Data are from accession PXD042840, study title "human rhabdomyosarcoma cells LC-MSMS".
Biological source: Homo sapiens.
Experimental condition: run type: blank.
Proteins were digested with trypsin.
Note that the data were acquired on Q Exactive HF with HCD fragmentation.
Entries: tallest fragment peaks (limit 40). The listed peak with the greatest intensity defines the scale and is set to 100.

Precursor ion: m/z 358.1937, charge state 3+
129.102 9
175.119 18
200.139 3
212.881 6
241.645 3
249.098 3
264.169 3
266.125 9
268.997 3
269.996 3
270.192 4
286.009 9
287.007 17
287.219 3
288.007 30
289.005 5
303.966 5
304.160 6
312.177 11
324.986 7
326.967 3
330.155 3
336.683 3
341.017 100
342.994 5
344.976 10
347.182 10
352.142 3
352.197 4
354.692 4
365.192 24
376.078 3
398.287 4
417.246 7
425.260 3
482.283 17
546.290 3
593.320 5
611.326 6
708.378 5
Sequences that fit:
1. HQVPEGLHR | firm, 99%
PTMs: none
Monoisotopic mass: 1071.5574 Da
Bond coverage: 7 of 8
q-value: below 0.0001
Protein match: Cadherin-15 (CDH15, P55291)
Taxon: Homo sapiens
Precursor neutral mass: 1071.559 Da
Residues whose order the peaks leave open: H1-Q2
Marked peaks: 365.192: b3, 175.119: y1, 482.283: y4, 312.177: y2, 347.182: b3-H2O, 266.125: b2, 611.326: y5, 593.320: y5-H2O, 708.378: y6, 354.692: y6 2+, 425.260: y3, 249.098: b2-NH3, 241.645: y4 2+